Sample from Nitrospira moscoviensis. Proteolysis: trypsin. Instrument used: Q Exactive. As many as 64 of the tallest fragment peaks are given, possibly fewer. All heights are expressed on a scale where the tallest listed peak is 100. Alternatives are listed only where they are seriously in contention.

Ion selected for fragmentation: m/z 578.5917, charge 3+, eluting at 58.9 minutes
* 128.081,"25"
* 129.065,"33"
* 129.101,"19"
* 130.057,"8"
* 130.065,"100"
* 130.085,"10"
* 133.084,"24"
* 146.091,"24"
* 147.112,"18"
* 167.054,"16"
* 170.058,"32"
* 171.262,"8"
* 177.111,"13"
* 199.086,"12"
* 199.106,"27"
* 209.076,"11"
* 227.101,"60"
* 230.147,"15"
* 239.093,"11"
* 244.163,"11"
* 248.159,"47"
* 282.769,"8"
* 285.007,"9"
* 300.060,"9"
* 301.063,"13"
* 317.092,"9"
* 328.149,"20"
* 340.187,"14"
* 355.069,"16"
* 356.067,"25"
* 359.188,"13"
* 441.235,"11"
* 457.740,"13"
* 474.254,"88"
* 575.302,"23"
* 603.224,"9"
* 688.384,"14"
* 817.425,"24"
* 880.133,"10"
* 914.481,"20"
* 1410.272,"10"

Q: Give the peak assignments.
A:
  474.254 y4+
  248.159 y2+
  817.425 y7+
  575.302 y5+
  914.481 y8+
  328.149 int TPE
  129.101 y1-H2O+
  147.112 y1+
  230.147 y2-H2O+
  340.187 int PEL
  688.384 y6+
  359.188 y3-H2O+
  457.740 y8++
  441.235 int PELT
  130.085 y1-NH3+

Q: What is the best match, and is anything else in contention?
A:
- QWMDDGSPELTPETK [0.99]